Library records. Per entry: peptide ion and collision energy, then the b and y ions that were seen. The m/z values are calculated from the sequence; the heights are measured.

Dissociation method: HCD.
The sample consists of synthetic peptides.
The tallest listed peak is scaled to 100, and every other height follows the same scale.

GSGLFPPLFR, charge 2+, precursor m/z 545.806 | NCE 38
145.061(2) b2
175.119(9) y1
202.082(7) b3
315.192(14) y5(2+)
322.187(2) y2
435.271(2) y3
532.324(22) y4
629.377(100) y5
776.445(37) y6
946.551(3) y8

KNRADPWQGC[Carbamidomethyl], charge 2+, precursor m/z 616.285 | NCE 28
179.048(27) y1
236.070(32) y2
364.129(16) y3
399.246(3) b3
434.725(10) b7(2+)
470.283(4) b4
498.754(50) b8(2+)
527.265(19) b9(2+)
550.208(2) y4
585.310(100) b5
647.261(48) y5
682.363(4) b6
762.288(2) y6
868.442(25) b7
989.426(2) y8
996.501(22) b8
1053.522(10) b9
1103.469(7) y9

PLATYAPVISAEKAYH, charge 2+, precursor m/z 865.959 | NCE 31
156.077(82) y1
211.144(49) b2
282.181(56) b3
319.140(11) y2
383.229(26) b4
390.177(9) y3
546.292(22) b5
557.798(5) y10(2+)
617.329(26) b6
647.315(6) y5
718.352(9) y6
805.384(18) y7
813.451(7) b8
817.433(100) y15(2+)
918.468(15) y8
1114.589(99) y10
1185.626(34) y11
1348.690(21) y12
1449.737(11) y13
1520.774(10) y14

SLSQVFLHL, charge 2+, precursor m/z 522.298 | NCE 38
201.123(33) b2
269.161(100) y2
288.155(4) b3
382.245(20) y3
529.313(17) y4
628.382(14) y5
756.440(1) y6
843.472(10) y7

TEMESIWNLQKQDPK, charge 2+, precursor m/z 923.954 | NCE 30
147.113(5) y1
231.098(20) b2
244.166(100) y2
359.193(3) y3
362.138(4) b3
487.251(9) y4
491.181(4) b4
578.213(4) b5
578.809(3) y9(2+)
615.346(9) y5
743.405(9) y6
808.909(18) y13(2+)
856.489(9) y7
873.430(3) y14(2+)
970.532(17) y8
1156.611(30) y9
1269.695(4) y10
1356.727(5) y11
1603.742(40) b13

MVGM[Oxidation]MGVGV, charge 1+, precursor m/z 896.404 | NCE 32
175.108(11) y2
231.116(19) b2
274.176(8) y3
288.138(99) b3
331.198(4) y4
435.173(100) b4
462.238(20) y5
566.214(12) b5
623.235(35) b6
666.295(7) y7
722.303(15) b7
779.325(3) b8

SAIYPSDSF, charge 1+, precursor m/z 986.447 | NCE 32
159.076(6) b2
166.086(4) y1
253.118(10) y2
272.160(42) b3
368.145(4) y3
435.224(3) b4
455.177(5) y4
552.230(100) y5
715.293(24) y6

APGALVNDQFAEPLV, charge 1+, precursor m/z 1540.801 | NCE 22
509.308(2) b6
623.351(3) b7
738.378(6) b8
803.430(3) y7
866.437(8) b9
1013.505(14) b10
1032.500(3) y9
1084.542(16) b11
1131.568(2) y10
1213.585(100) b12
1310.638(2) b13
1372.711(5) y13
1423.722(14) b14

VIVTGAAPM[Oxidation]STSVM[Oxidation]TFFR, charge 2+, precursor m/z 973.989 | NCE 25
175.119(2) y1
213.160(11) b2
312.228(6) b3
322.187(3) y2
413.276(3) b4
469.256(2) y3
470.297(2) b5
541.334(14) b6
570.303(1) y4
612.372(20) b7
668.307(32) y11(2+)
703.826(13) y12(2+)
717.339(4) y5
767.855(2) y14(2+)
818.379(16) y15(2+)
867.913(11) y16(2+)
903.439(5) y7
1004.487(4) y8
1091.519(4) y9
1238.554(2) y10
1335.607(100) y11
1406.644(18) y12
1477.681(7) y13
1534.703(10) y14
1635.750(9) y15
1734.819(2) y16

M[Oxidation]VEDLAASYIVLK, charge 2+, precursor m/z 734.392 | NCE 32
147.113(26) y1
247.111(100) b2
260.197(35) y2
359.265(42) y3
376.154(60) b3
472.349(25) y4
491.181(66) b4
604.265(12) b5
635.413(17) y5
675.302(8) b6
722.445(38) y6
746.339(3) b7
793.482(71) y7
864.519(99) y8
977.603(37) y9
996.434(3) b9
1092.630(62) y10
1109.518(1) b10
1221.672(100) y11
1320.741(10) y12

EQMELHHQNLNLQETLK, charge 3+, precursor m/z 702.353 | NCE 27
147.113(20) y1
258.108(29) b2
260.197(9) y2
361.245(9) y3
389.149(4) b3
453.200(4) b7(2+)
490.287(5) y4
517.230(5) b8(2+)
518.192(2) b4
574.251(11) b9(2+)
600.833(4) y10(2+)
618.346(15) y5
630.793(9) b10(2+)
669.362(27) y11(2+)
687.815(9) b11(2+)
731.430(13) y6
737.892(36) y12(2+)
744.357(9) b12(2+)
768.334(5) b6
794.434(29) y13(2+)
808.386(4) b13(2+)
845.473(42) y7
858.955(33) y14(2+)
872.907(7) b14(2+)
905.393(15) b7
923.431(5) b15(2+)
924.475(100) y15(2+)
958.557(13) y8
979.973(5) b16(2+)
1072.600(15) y9
1200.658(7) y10
1337.717(5) y11